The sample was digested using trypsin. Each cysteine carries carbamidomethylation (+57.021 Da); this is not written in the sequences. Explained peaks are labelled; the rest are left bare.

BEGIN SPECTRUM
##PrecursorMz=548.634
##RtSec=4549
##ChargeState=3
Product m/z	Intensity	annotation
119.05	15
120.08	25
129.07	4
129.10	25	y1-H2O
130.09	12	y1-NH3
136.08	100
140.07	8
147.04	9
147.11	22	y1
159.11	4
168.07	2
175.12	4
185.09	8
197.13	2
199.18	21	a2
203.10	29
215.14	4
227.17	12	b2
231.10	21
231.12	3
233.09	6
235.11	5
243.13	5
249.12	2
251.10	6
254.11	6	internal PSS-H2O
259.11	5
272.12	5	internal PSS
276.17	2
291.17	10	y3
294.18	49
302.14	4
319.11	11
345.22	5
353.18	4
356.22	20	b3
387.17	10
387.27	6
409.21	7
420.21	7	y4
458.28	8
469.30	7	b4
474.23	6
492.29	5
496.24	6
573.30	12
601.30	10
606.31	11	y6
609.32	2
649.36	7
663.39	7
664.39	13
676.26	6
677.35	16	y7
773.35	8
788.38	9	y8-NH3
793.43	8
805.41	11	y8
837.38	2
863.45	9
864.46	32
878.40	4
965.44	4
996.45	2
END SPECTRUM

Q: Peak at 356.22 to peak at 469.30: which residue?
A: Subtraction gives 113.08, which matches the residue mass of leucine or isoleucine (L/I) (113.08).

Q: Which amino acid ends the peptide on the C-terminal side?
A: K, that is, lysine.

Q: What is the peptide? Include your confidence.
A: IIEIPSSVQASVEGSK
Confidence: 99%

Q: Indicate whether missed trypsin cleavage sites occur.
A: No, none.

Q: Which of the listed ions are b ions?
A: b2, b3 and b4.

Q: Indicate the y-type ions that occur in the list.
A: y1, y3, y4, y6, y7 and y8.

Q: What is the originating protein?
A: Large ribosomal subunit protein uL6 (rplF, P56034, Helicobacter pylori), residues 8 to 23.